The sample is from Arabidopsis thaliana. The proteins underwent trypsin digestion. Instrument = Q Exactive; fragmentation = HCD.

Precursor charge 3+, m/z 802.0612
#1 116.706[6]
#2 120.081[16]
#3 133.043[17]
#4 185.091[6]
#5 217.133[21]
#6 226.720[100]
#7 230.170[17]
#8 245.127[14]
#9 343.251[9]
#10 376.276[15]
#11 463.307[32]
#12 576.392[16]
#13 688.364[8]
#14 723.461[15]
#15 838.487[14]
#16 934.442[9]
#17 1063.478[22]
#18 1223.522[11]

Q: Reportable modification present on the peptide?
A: Yes. Modification(s): a TMT 6/10/11-plex tag on the N-terminus, carbamidomethylation on C8 and a TMT 6/10/11-plex tag on K16.

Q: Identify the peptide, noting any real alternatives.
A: (+229.16)-ISEEDMEC(+57.02)PFVDFLSK(+229.16), near certain

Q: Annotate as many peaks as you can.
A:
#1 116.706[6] ?
#2 120.081[16] immonium F
#3 133.043[17] immonium C(cam)
#4 185.091[6] ?
#5 217.133[21] internal PF-CO
#6 226.720[100] ?
#7 230.170[17] intact tag
#8 245.127[14] internal PF
#9 343.251[9] b1
#10 376.276[15] y1
#11 463.307[32] y2
#12 576.392[16] y3
#13 688.364[8] b4
#14 723.461[15] y4
#15 838.487[14] y5
#16 934.442[9] b6
#17 1063.478[22] b7
#18 1223.522[11] b8

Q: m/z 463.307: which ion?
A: mz=463.307; ion=y2; description=the last 2 residues (SK), charge 1+

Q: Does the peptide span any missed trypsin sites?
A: None.

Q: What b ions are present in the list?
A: b1, b4, b6, b7 and b8.

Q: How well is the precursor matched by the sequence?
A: Error in ppm: -5.2 (calculated m/z 802.0654).